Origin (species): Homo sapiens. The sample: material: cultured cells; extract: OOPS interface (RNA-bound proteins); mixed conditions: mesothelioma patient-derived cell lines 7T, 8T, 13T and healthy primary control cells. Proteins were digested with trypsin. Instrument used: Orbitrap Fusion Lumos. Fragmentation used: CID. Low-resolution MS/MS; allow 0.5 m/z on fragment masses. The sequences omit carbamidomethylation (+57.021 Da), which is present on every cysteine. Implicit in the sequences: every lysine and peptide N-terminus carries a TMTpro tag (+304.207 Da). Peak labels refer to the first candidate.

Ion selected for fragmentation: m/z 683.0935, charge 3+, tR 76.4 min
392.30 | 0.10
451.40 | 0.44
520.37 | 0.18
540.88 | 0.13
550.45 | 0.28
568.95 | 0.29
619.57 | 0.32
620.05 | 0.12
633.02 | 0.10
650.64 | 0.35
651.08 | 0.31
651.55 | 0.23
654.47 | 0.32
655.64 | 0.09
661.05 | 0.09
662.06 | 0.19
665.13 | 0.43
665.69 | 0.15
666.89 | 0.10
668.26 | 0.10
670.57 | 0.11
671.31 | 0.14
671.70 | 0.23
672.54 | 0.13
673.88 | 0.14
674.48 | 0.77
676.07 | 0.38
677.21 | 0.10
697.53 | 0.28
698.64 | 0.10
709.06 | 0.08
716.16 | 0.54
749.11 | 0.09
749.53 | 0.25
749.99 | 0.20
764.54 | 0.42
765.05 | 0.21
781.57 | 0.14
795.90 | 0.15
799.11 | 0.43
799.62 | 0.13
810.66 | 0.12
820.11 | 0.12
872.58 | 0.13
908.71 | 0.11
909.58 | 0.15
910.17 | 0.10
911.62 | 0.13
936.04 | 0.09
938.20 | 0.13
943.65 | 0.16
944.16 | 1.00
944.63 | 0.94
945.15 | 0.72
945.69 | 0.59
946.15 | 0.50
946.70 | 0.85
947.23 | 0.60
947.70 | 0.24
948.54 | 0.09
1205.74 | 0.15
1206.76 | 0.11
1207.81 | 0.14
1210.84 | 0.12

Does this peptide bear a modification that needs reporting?
No, none.

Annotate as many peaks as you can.
* 451.40 = y1
* 550.45 = y2
* 697.53 = y3
* 810.66 = y4
* 911.62 = y5
* 716.16 = y7²⁺
* 764.54 = y8²⁺
* 392.30 = b1
* 520.37 = b2
* 568.95 = b5²⁺
* 619.57 = b6²⁺
* 676.07 = b7²⁺
* 749.53 = b8²⁺
* 799.11 = b9²⁺
* 698.64 = y3 isotope

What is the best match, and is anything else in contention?
- SQPSKTLFVK (confidence 99%)

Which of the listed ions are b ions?
b1, b2, b5, b6, b7, b8 and b9.

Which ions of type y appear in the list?
y1, y2, y3, y4, y5, y7 and y8.

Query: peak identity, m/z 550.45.
m/z 550.45 is due to y2, that is, the last 2 residues (VK), charge 1+.